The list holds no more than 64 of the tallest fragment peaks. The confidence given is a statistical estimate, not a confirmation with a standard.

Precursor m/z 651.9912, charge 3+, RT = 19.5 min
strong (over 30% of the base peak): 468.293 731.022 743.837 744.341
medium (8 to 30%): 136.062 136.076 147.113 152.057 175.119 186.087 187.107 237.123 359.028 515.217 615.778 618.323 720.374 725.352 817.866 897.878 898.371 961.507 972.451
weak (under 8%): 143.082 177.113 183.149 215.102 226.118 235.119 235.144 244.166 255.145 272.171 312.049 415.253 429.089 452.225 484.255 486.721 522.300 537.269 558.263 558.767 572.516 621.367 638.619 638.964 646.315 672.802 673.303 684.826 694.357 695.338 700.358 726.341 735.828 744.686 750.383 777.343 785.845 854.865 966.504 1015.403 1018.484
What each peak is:
m/z 175.12: y1+
m/z 272.17: y2+
m/z 468.29: y4+
m/z 720.37: y13++
m/z 515.22: b4+
m/z 486.72: b7++
m/z 743.84: b13++
m/z 255.15: y2-NH3+
m/z 694.36: y7-NH3+
m/z 618.32: y12-H2O++
m/z 646.32: p-NH3+++
m/z 744.34: b13++ M+1
Sequence: RQDDWRDVTAAGDPVPR (prob. 90%)
Mods: none
Molecular formula: C82H128N28O28
Calculated mass: 1952.9453 Da
Intensity explained: 35%
Bond coverage: 5 of 16
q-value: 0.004
Protein: Porin (CCNA_02982, A0A0H3CBY4)
Position in protein: 239-255

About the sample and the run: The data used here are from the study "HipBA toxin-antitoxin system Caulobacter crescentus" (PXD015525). Species: Caulobacter vibrioides NA1000. Protease for the digest: trypsin. Peptides were fragmented with HCD and the spectra were recorded on Q Exactive.